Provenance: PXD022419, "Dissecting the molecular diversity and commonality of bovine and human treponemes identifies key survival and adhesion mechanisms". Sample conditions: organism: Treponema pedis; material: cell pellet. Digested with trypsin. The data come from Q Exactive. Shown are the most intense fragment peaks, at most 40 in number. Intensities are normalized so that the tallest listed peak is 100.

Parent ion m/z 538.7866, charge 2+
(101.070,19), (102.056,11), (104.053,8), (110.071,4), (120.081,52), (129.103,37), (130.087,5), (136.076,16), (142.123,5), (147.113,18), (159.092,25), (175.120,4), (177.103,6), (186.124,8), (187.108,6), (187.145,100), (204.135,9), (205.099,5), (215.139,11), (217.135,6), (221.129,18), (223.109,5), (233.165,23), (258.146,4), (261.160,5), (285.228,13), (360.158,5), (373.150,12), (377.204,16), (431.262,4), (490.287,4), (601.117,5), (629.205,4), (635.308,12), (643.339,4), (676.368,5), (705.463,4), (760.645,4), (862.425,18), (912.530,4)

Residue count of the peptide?
Peptide length = 9 residues.

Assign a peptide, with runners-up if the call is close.
TIGEWLTEK
Match probability: 99%
Close rivals: n/a

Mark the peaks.
* 102.056 = imm(E)
* 129.103 = y1-H2O+
* 130.087 = y1-NH3+
* 147.113 = y1+
* 159.092 = imm(W)
* 187.145 = a2+
* 215.139 = b2+
* 258.146 = y2-H2O+
* 373.150 = internal GEW
* 377.204 = y3+
* 490.287 = y4+
* 676.368 = y5+
* 862.425 = y7+

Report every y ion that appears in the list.
y1, y3, y4, y5 and y7.